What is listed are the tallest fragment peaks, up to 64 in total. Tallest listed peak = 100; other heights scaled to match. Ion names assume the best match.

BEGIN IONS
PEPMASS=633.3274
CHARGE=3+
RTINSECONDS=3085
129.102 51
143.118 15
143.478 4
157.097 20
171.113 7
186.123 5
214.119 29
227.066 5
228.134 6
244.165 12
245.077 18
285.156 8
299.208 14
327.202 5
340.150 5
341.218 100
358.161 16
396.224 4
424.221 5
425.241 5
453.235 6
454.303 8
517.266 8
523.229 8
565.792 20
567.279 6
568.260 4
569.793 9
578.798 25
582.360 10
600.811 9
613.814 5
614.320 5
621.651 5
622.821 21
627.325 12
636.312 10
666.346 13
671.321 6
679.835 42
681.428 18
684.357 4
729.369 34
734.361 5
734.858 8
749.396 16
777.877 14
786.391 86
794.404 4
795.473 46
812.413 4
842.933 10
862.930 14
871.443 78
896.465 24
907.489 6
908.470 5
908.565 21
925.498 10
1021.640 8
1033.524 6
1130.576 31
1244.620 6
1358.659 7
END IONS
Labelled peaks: 129.102 (a2), 143.118 (int. GL-CO), 157.097 (b2), 171.113 (int. GL), 186.123 (a3), 214.119 (b3), 228.134 (int. LN), 285.156 (int. GLN), 299.208 (a4), 327.202 (b4), 424.221 (b5-NH3), 517.266 (y8++), 523.229 (y4), 565.792 (y9++), 614.320 (y16+++), 627.325 (p-H2O+++), 636.312 (y5), 671.321 (y11-NH3++), 679.835 (y11++), 729.369 (y12++), 749.396 (y6), 777.877 (y13-NH3++), 786.391 (y13++), 842.933 (y14++), 862.930 (y15-NH3++), 871.443 (y15++), 896.465 (y7), 1033.524 (y8), 1130.576 (y9), 1244.620 (y10), 1358.659 (y11)
Plausible peptides:
1) GVGLNVNNPHFLIM[+31.9898]QGR | high
Formula: C82H132N26O24S
Explained intensity: 58%
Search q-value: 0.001
Protein: Mitotic chromosome and X-chromosome-associated protein mix-1 (mix-1, Q09591)
Residues: 134-150

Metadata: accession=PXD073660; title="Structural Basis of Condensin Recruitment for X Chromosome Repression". The sample under study is from Caenorhabditis elegans. Sample conditions: treatment: BS3 cross-linking; dose: 0.5 mM BS3; extract: in-gel trypsin digest of cross-linked bands. Proteins were proteolysed with trypsin. Data were collected on Orbitrap Ascend.